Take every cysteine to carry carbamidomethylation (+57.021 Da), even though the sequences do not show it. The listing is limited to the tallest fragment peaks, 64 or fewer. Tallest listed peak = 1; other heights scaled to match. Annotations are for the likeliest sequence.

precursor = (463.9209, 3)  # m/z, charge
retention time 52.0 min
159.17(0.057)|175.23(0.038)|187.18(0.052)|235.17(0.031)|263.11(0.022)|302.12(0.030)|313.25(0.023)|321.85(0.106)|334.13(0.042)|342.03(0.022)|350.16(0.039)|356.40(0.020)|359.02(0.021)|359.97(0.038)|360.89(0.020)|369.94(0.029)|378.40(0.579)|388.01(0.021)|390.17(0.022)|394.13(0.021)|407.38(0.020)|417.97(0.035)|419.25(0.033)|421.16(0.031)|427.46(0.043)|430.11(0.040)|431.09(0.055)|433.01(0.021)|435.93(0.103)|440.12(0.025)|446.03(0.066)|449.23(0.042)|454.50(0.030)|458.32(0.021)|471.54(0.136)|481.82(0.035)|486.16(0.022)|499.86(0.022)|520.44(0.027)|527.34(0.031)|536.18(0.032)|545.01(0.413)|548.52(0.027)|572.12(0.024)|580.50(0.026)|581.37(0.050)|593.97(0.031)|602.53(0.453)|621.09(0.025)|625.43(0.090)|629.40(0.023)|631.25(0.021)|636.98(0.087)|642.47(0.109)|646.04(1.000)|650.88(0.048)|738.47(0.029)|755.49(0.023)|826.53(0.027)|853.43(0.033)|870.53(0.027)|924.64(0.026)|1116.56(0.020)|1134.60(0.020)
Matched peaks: 175.23 y1 +R | 642.47 y5 | 321.85 y5 2+ | 755.49 y6 +I | 378.40 y6 2+ | 870.53 y7 +D | 435.93 y7 2+ | 471.54 y8 2+ +A | 545.01 y9 2+ +F | 602.53 y10 2+ +D | 646.04 y11 2+ +S | 187.18 b2 +VS | 302.12 b3 +D | 449.23 b4 +F | 313.25 y2-H2O | 625.43 y5-NH3 | 636.98 y11-H2O 2+ | 159.17 a2
Possible sequences:
#1 VSDFADIPTLRR - 0.99
Mass error: -0.2 ppm; Intensity explained: 71%; Backbone bonds with an ion: 8 of 11; Species: Pogona vitticeps; Order taken from the database: P8-R11

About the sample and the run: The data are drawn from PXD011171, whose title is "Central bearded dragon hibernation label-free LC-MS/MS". Taxonomy: Pogona vitticeps. Digested with trypsin. The instrument was Orbitrap Fusion Lumos. The fragment scans are low resolution (about ±0.5 m/z).